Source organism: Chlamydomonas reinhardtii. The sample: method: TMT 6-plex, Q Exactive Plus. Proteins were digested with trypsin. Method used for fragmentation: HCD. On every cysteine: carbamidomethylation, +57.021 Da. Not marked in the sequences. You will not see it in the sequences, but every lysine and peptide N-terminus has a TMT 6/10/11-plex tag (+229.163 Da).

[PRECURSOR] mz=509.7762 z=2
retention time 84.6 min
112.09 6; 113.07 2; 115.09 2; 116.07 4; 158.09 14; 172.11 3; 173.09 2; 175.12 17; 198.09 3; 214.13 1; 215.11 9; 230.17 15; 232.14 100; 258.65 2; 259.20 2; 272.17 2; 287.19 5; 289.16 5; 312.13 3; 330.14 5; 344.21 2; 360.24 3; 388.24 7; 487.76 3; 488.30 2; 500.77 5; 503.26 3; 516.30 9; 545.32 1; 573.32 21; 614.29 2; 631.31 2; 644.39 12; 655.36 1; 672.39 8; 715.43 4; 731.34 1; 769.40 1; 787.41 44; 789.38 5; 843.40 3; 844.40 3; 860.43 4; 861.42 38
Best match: GTQGVDGR
Reliability: 99%
Modifications: only the fixed ones; Precursor error: -2.7 ppm; Bond coverage: 7 of 7; Protein match: PsbP C-terminal domain-containing protein (CHLRE_03g198850v5, A8IXV0); Protein's organism: Chlamydomonas reinhardtii; Neutral mass: 1017.538 Da; Order taken from the database: none
Annotated peaks: 112.09 imm R-NH3, 158.09 y1-NH3, 175.12 y1, 214.13 y2-H2O, 215.11 y2-NH3, 230.17 cleaved tag, 232.14 y2, 259.20 a1, 287.19 b1, 330.14 y3-NH3, 360.24 a2, 388.24 b2, 488.30 a3, 500.77 precursor-H2O^2, 503.26 y5, 516.30 b3, 545.32 a4, 573.32 b4, 614.29 y6-NH3, 631.31 y6, 644.39 a5, 655.36 b5-NH3, 672.39 b5, 769.40 b6-H2O, 787.41 b6